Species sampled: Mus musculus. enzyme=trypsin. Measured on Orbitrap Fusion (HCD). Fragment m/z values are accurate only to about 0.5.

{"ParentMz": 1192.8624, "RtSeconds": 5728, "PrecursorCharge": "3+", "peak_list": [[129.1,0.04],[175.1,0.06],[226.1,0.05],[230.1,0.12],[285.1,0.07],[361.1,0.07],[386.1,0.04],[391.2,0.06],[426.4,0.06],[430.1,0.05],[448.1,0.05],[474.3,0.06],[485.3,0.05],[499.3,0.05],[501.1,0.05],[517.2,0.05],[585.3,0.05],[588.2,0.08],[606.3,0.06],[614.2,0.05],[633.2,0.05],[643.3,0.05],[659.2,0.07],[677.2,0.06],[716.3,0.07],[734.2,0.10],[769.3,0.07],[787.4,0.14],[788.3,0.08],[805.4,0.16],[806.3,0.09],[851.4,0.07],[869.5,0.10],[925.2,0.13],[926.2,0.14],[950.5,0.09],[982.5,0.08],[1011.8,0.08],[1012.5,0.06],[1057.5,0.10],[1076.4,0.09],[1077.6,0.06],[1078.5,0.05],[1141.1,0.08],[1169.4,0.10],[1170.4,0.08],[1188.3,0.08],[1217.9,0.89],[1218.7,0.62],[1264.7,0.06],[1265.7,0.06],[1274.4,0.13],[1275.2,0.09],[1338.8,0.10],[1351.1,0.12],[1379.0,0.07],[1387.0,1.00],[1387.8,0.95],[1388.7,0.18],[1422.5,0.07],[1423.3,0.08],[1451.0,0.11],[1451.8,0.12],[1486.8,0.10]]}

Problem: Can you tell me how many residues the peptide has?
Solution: Residue count: 33.

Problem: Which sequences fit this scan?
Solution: DGGMSSAAGAPQLPGEEGDRSQDVWQWMLESER (99%)

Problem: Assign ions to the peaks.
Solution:
- 1387.0: y23^2+
- 1217.9: y20^2+
- 805.4: b10
- 787.4: b10-H2O
- 1274.4: y21^2+
- 925.2: y23^3+ or y14^2+
- 230.1: b3
- 1451.0: y25^2+
- 734.2: b9
- 1169.4: y19^2+
- 1076.4: y17^2+
- 806.3: b10 isotope
- 950.5: y7
- 1011.8: y16^2+
- 588.2: b7-H2O
- 788.3: b10-H2O isotope
- 659.2: b8-H2O
- 716.3: b9-H2O
- 1422.5: y24^2+
- 361.1: b4
- 769.3: b17-H2O^2+
- 175.1: y1
- 677.2: b8
- 1012.5: b12-H2O
- 1264.7: y9
- 606.3: b7
- 391.2: y3
- 430.1: b5-H2O
- 633.2: y5
- 448.1: b5
- 517.2: b6-H2O

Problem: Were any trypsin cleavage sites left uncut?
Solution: 1 altogether: after R20.

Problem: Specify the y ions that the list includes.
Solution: y1, y3, y5, y7, y9, y16, y17, y19, y20, y21, y23, y24 and y25.